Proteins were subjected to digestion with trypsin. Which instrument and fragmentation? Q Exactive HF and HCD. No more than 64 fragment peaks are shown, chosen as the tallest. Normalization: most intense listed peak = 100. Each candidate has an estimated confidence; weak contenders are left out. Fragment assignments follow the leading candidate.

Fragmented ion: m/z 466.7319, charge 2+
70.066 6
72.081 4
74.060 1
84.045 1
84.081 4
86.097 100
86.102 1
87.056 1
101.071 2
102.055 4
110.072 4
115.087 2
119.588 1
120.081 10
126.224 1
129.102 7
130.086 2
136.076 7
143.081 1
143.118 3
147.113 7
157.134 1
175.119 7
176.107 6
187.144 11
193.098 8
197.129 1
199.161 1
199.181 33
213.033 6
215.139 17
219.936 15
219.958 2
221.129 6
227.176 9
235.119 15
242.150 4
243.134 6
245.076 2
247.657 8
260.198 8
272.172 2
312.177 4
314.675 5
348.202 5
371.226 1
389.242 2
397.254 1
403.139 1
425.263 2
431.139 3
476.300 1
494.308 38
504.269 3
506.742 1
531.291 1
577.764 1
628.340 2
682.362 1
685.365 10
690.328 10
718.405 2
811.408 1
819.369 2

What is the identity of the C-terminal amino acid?
Lysine (K)

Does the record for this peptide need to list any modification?
No, nothing to report.

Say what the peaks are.
84.045 is immonium E-H2O; 84.081 is immonium K-NH3; 86.097 is immonium L/I; 102.055 is immonium E; 129.102 is y1-H2O; 130.086 is y1-NH3; 147.113 is y1; 215.139 is a2; 243.134 is b2; 260.198 is y2; 371.226 is y3-H2O; 389.242 is y3; 431.139 is internal EADD; 504.269 is y4; 690.328 is y6; 819.369 is y7

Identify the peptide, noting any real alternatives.
LEADDELK
P(correct): 99%

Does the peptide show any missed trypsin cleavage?
Missed sites: 0.

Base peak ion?
What appears at m/z 86.097 is immonium L/I, namely the immonium ion of leucine or isoleucine.

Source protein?
MIP04818p (CG14786-RA, C3KGM3), residues 1054 to 1061 (other genes whose proteins hold it: 1).

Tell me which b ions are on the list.
b2.